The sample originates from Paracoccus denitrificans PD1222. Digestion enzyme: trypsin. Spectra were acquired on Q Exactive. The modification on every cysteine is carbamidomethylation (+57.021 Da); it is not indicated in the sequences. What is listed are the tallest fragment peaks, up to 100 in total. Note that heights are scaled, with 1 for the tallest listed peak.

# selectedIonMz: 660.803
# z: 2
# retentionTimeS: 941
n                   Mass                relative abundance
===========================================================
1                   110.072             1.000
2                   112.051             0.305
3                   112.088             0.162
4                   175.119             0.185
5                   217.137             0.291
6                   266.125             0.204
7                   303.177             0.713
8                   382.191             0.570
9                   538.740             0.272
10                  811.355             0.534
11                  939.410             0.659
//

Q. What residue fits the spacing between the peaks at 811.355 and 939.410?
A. The match is glutamine (Q): gap 128.055, residue mass 128.059.

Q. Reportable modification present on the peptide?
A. No reportable modification.

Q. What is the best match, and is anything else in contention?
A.
1. MLHQYETDGAR [0.99]

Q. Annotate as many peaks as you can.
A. 175.119 = y(1), 303.177 = y(3), 811.355 = y(7), 939.410 = y(8), 538.740 = y(9) 2+, 382.191 = b(3), 217.137 = a(2), 266.125 = int HQ, 110.072 = imm. H, 112.088 = imm. R-NH3

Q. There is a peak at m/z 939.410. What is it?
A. The ion y(8) accounts for m/z 939.410: the last 8 residues (QYETDGAR), charge 1+.

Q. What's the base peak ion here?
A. The ion imm. H accounts for m/z 110.072: the immonium ion of histidine.